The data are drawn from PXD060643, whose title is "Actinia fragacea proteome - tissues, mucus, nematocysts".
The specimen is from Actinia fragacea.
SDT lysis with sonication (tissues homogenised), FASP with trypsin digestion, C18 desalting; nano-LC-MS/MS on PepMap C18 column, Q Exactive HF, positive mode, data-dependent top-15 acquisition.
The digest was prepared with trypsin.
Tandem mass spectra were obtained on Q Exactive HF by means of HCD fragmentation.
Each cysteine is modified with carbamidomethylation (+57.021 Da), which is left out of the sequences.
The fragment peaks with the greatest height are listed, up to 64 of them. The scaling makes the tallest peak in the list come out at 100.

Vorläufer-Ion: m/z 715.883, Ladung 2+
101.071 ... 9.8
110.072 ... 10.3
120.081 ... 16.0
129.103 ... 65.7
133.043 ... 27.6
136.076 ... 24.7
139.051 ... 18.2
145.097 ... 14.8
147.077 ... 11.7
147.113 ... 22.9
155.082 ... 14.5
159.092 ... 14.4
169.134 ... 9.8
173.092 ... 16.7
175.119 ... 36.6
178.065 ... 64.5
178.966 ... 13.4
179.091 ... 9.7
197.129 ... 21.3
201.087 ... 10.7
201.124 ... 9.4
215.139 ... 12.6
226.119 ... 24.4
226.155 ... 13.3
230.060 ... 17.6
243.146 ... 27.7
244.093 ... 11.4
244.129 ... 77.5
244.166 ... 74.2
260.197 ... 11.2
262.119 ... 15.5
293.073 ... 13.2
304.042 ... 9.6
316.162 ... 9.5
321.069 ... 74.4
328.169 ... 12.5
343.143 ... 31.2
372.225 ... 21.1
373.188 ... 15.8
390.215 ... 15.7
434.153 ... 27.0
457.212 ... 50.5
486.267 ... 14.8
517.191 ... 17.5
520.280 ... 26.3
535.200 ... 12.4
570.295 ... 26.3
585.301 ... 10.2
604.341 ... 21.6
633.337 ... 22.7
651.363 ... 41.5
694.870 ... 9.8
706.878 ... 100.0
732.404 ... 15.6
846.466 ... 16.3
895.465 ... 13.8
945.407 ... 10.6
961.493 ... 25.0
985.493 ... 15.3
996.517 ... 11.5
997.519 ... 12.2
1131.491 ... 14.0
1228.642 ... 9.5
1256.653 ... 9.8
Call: EALRDEIASLSAR
Match probability: 0.99
Lower-ranked matches: nothing close
Mods: none | Chemical formula: C59H103N19O22 | Monoisotopic mass: 1429.7525 Da | Share of listed intensity explained: 21% | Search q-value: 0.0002 | Protein: Major antigen-like (LOC116302485, A0A6P8ILG1) | Location: 212-224 | Measured neutral mass: 1429.751 Da | Residues the ladder does not order: L3-R4, E6-I7, A8-S9, L10-A12
Fragment ions:
706.878,parent-H2O²⁺
651.363,y12²⁺
175.119,y1
961.493,y9
604.341,y6
173.092,a2
846.466,y8
985.493,b9
201.087,b2
585.301,b5
1256.653,b12
316.162,y3-NH3